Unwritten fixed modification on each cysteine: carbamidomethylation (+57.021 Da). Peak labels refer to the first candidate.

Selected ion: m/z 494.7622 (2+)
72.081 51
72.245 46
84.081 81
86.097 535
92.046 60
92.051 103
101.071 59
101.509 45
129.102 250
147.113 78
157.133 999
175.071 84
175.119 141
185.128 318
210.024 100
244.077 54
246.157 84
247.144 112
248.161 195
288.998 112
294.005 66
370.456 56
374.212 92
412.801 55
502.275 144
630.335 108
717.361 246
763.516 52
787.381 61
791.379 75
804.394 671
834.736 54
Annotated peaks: 175.119 = y1 +R; 246.157 = y2 +A; 374.212 = y3 +Q; 502.275 = y4 +Q; 630.335 = y5 +Q; 717.361 = y6 +S; 804.394 = y7 +S; 185.128 = b2 +AL; 787.381 = y7-NH3; 157.133 = a2; 175.071 = int(SS); 86.097 = L/I immonium; 101.071 = Q immonium
Call: ALSSQQQAR
Reliability: almost certain, 99%
Other possibilities: nothing close
Molecular formula: C39H69N15O15 | Share of listed intensity explained: 68% | Bond coverage: 7 of 8 | Order not shown by the fragments: A1-L2

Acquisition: Experimental condition: organism: bacterioplankton community (unclassified bacteria); material: seawater, 0.2-3 µm filter fraction (free-living bacteria); setting: coastal North Sea, 1 m depth, spring phytoplankton bloom; time: sampling day 7; time of day: 9 pm (late); fraction: gel slice 20. Protease used: trypsin. Mass spectrometer: Q Exactive. Fragmentation method: HCD.